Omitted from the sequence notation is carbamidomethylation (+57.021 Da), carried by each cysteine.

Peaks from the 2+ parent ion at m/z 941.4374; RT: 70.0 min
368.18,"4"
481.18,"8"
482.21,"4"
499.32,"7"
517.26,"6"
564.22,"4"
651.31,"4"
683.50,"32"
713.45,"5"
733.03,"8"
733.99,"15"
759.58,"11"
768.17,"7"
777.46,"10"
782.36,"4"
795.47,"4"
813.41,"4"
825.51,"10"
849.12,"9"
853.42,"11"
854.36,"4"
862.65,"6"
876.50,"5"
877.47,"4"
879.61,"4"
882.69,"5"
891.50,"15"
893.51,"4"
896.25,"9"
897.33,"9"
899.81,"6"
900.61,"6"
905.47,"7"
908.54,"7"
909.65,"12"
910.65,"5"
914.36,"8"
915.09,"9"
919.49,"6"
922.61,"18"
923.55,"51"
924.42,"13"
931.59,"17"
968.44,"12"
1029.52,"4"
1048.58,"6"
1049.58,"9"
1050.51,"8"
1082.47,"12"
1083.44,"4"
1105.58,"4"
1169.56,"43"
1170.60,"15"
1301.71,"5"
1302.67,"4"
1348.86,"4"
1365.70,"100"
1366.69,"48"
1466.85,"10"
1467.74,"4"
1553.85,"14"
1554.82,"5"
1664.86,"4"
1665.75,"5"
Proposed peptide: ASGISTPVSNDM[Oxidation]CTQVAK
How sure: high, 99%
Mods: oxidation on M12
Formula: C75H128N22O30S2
Intensity explained: 52%
Bond coverage: 9 of 17
Protein match: ADAMTS-like protein 1 (ADAMTSL1, Q8N6G6)
Protein positions: 1577-1594
Interpreted peaks:
- y7, 853.42
- y8, 968.44
- y9, 1082.47
- y10, 1169.56
- y12, 1365.70
- y12^2, 683.50
- y13, 1466.85
- y13^2, 733.99
- y14, 1553.85
- y14^2, 777.46
- y16^2, 862.65
- b6, 517.26
- b8, 713.45
- b11, 1029.52
- b16, 1664.86
- b6-H2O, 499.32
- y7+i, 854.36
- y9+i, 1083.44
- y10+i, 1170.60
- y12+i, 1366.69
- y13+i, 1467.74
- y14+i, 1554.82

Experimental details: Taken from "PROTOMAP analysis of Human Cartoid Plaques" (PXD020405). Source organism: Homo sapiens. The sample: material: carotid atherosclerotic plaque tissue; clinical group: carotid atherosclerosis; method: SDS-PAGE in-gel tryptic digest, label-free LC-MS/MS; fraction: gel band 5. Enzymatic digestion was performed using trypsin. The fragments were produced by CID. The fragment scans are low resolution (about ±0.5 m/z).